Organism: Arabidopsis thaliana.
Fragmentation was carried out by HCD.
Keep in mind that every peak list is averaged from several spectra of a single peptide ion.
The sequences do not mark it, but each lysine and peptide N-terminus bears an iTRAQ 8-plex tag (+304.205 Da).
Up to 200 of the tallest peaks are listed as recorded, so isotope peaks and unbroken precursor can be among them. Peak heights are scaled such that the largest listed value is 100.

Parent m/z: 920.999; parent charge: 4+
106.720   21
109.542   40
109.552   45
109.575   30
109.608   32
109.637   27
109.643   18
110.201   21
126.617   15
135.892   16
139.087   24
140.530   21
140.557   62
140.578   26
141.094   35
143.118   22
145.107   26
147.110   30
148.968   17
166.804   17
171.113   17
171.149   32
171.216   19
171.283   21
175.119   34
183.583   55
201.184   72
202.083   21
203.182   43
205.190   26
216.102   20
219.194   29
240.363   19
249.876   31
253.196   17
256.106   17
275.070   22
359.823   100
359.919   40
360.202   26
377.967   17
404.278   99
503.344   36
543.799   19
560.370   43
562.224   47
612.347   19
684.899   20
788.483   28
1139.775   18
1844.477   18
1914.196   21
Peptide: VVGIDLGTTNSAVAAM(ox)EGGKPTIVTNAEGQR
Estimated probability: 0.60
Other candidates: other (0.40)
Peak labels: [(404.278, "b1"), (560.370, "b3"), (503.344, "b2"), (175.119, "y1"), (788.483, "b5"), (360.202, "y3")]